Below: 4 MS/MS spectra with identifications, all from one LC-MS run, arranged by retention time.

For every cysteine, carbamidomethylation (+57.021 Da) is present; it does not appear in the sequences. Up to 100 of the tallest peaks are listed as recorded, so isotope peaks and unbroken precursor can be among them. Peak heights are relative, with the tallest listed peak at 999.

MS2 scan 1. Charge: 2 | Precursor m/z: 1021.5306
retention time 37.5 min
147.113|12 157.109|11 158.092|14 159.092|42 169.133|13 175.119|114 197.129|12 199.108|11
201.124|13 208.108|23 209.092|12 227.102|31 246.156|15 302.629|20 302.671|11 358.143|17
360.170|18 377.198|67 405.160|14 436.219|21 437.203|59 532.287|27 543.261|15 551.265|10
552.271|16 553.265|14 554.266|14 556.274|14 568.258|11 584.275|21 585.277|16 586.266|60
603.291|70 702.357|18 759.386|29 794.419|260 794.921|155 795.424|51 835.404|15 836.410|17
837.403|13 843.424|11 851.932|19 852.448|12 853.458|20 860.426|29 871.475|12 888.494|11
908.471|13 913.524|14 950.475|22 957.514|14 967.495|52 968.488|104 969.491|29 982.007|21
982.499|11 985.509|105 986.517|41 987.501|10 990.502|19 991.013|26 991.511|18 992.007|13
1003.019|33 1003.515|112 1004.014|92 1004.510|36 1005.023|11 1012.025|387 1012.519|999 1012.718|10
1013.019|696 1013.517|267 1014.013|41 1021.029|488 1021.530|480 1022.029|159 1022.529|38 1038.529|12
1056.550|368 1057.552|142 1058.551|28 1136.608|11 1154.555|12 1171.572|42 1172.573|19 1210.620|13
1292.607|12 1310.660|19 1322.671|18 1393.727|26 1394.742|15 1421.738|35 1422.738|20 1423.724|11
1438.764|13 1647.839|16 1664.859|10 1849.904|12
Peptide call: QPIDFIRDPVTGVPEMAR as its M+1 isotope
Estimated confidence: 0.99
Identified fragments:
ion	m/z
prec-NH3(2+)	1012.519
prec-NH3(2+) M+1	1013.019
prec(2+)	1021.029
prec(2+) M+1	1021.530
prec-H2O(2+)	1012.025
y10	1056.550
prec-NH3(2+) M+2	1013.517
y14(2+)	794.419
prec(2+) M+2	1022.029
y14(2+) M+1	794.921
y10 M+1	1057.552
y1	175.119
b8	985.509
b8-NH3	968.488
y5	603.291
y3	377.198
y5-NH3	586.266
b4-NH3	437.203
b8-H2O	967.495
y14(2+) M+2	795.424
y11	1171.572
b8 M+1	986.517
prec-NH3(2+) M+3	1014.013
prec(2+) M+3	1022.529
b13-NH3	1421.738
int(PE)	227.102
y8	860.426
y7	759.386
b8-NH3 M+1	969.491
y10 M+2	1058.551
int(DFIR)	532.287
b2-H2O	208.108
b5-NH3	584.275
b4-H2O	436.219
b13-NH3 M+1	1422.738
b7-NH3	853.458
y12-NH3	1310.660
y11 M+1	1172.573
y15(2+)	851.932
y3-NH3	360.170
b12-NH3	1322.671
y6	702.357
int(PEM)	358.143
b5-NH3 M+1	585.277
b15-NH3	1647.839
y2	246.156
a8	957.514
y1-NH3	158.092
y16(2+)	908.471
int(PV-CO)	169.133
b13	1438.764
int(VT)	201.124
int(PV)	197.129
y11-NH3	1154.555
b2-NH3	209.092
y10-H2O	1038.529
b17-NH3	1849.904
y13-NH3	1423.724
y15-NH3(2+)	843.424
int(PE-CO)	199.108
y1-H2O	157.109
b15	1664.859

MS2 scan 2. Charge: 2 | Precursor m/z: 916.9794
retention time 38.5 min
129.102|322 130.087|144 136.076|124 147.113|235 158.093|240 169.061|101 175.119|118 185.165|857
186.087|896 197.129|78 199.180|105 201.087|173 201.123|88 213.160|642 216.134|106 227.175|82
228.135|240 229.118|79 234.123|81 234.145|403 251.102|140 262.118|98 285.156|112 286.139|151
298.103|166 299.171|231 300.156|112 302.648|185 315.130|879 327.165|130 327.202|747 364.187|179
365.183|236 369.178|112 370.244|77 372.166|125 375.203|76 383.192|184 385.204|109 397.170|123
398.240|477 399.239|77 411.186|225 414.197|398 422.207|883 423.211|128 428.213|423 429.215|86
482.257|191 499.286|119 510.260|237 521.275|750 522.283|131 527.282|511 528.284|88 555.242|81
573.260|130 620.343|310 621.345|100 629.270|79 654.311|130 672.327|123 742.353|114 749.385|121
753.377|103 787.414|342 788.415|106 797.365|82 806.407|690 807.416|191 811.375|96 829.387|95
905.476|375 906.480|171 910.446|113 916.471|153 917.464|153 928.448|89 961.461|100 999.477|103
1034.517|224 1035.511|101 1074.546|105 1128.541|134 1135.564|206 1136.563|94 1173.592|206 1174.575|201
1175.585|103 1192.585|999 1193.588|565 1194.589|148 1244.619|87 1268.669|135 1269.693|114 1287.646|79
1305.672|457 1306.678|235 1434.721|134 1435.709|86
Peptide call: VINAEIGTEVGEVVGMSK as its M+1 isotope
Estimated confidence: 0.99
Identified fragments:
ion	m/z
y12	1192.585
int(NA)	186.087
y4	422.207
int(NAE)	315.130
a2	185.165
y5	521.275
b3	327.202
y8	806.407
b2	213.160
y12 M+1	1193.588
b5	527.282
b4	398.240
y13	1305.672
int(INAE)	428.213
y2	234.145
y9	905.476
y1-H2O	129.102
y6	620.343
int(NA-CO)	158.093
int(IN)	228.135
b5-NH3	510.260
y3	365.183
y1	147.113
y13 M+1	1306.678
int(INA)	299.171
y10	1034.517
y11	1135.564
y12-H2O	1174.575
y8 M+1	807.416
int(AE)	201.087
y9 M+1	906.480
prec(2+)	916.471
int(EVG)	286.139
y12 M+2	1194.589
y1-NH3	130.087
y14	1434.721
y4 M+1	423.211
y7	749.385
a5	499.286
b9-NH3	910.446
int(EIG)	300.156
y2-H2O	216.134
y15(2+)	753.377
y12-H2O M+1	1175.585
y10 M+1	1035.511
y6 M+1	621.345
y11 M+1	1136.563
int(EV-CO)	201.123
b5 M+1	528.284
int(INAE) M+1	429.215
int(EV)	229.118
a4	370.244

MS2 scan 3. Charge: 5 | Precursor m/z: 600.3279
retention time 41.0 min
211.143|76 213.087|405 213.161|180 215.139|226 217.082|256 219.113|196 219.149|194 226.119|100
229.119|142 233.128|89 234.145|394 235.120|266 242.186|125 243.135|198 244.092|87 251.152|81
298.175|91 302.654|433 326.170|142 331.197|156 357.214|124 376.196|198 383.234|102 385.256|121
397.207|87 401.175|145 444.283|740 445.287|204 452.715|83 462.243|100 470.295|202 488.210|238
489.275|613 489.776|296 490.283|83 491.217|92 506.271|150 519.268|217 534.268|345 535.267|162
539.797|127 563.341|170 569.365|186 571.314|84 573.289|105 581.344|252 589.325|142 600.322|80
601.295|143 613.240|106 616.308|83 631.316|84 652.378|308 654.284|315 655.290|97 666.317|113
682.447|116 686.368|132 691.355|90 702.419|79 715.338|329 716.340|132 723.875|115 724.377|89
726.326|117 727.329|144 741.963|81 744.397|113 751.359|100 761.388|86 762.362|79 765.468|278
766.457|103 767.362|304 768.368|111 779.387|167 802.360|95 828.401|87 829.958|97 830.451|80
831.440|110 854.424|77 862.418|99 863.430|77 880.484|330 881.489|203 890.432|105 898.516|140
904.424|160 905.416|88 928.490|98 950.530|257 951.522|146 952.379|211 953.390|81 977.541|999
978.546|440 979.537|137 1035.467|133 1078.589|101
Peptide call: VIKIDLSELEPHLNGPYTPDLAHPISK as its M+1 isotope
Estimated confidence: 0.98
Identified fragments:
ion	m/z
y9	977.541
y4	444.283
y9(2+)	489.275
y9 M+1	978.546
y2	234.145
int(PDLAH)	534.268
y8	880.484
y6	652.378
y9(2+) M+1	489.776
y7	765.468
y5	581.344
int(PHLNG)	519.268
y4 M+1	445.287
y8 M+1	881.489
int(IKID)	470.295
b5	569.365
b2	213.161
int(PDLAH) M+1	535.267
int(PDL)	326.170
b8	898.516
y10(2+)	539.797
int(KID)	357.214
b6	682.447
y7(2+)	383.234
y10	1078.589
int(PHLN)	462.243
b15(2+)	829.958
int(PIS)	298.175
int(PDLA)	397.207
int(PDLAHP)	631.316

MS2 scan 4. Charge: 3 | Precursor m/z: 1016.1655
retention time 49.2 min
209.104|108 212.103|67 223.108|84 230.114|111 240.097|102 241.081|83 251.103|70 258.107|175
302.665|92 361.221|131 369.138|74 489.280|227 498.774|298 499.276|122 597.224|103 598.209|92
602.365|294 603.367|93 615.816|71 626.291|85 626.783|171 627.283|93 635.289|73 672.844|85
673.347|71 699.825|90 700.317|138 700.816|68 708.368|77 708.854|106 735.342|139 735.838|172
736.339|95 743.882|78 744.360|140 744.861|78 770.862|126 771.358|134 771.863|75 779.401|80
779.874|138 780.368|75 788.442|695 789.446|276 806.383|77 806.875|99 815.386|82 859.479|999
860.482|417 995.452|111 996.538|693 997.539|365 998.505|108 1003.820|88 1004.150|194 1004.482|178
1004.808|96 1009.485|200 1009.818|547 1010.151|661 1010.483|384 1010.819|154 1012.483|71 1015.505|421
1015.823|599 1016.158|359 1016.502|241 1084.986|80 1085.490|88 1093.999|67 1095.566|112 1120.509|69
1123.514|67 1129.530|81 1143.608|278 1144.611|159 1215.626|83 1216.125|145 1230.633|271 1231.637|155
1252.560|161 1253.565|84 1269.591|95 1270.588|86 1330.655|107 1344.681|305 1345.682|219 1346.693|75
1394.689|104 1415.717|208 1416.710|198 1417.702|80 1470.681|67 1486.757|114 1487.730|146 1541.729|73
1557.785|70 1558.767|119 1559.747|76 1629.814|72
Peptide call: QEQNDQLRQEFAAAANSFHAWLQSVR as its M+2 isotope
Estimated confidence: 0.99
Identified fragments:
ion	m/z
y7	859.479
y6	788.442
y8	996.538
prec-NH3(3+) M+1	1010.151
prec-NH3(3+)	1009.818
y7 M+1	860.482
prec-NH3(3+) M+2	1010.483
y8 M+1	997.539
y11	1344.681
y8(2+)	498.774
y5	602.365
y9	1143.608
y6 M+1	789.446
y10	1230.633
y4	489.280
y11 M+1	1345.682
y12	1415.717
prec-H2O(3+)	1009.485
y12 M+1	1416.710
b2	258.107
b12-NH3(2+)	735.838
b10-NH3(2+)	626.783
b10-NH3	1252.560
y9 M+1	1144.611
y10 M+1	1231.637
prec-NH3(3+) M+3	1010.819
y21(2+) M+1	1216.125
b12-H2O(2+)	735.342
b11-NH3(2+)	700.317
b13(2+)	779.874
b13-NH3(2+)	771.358
y3	361.221
b13-H2O(2+)	770.862
y8(2+) M+1	499.276
y13	1486.757
b8-NH3	995.452
a2	230.114
int(HA)	209.104
b5-H2O	597.224
b2-H2O	240.097
b14-NH3(2+)	806.875
b10	1269.591
b12-NH3(2+) M+1	736.339
y5 M+1	603.367
b10-NH3(2+) M+1	627.283
b5-NH3	598.209
b11-H2O(2+)	699.825
b10 M+1	1270.588
y11(2+)	672.844
b10-H2O(2+)	626.291
b10-NH3 M+1	1253.565
y21(2+)	1215.626
b2-NH3	241.081
b14(2+)	815.386
y12 M+2	1417.702
y14(2+)	779.401
y13(2+)	743.882
b14-H2O(2+)	806.383
y12(2+)	708.368
b13(2+) M+1	780.368
b13-NH3(2+) M+1	771.863
y11 M+2	1346.693
b3-NH3	369.138
b10(2+)	635.289
y10(2+)	615.816
b8	1012.483
y11(2+) M+1	673.347
y14	1557.785
b20-NH3(2+)	1120.509
b11-NH3(2+) M+1	700.816
b9-NH3	1123.514
b12-NH3	1470.681

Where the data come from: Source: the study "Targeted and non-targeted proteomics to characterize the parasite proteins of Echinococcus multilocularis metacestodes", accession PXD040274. The sample material stems from Echinococcus multilocularis. The sample: material: metacestode vesicle tissue; method: nanoLC C18, Q Exactive, data-dependent label-free. Protease for the digest: trypsin. Acquired with HCD fragmentation.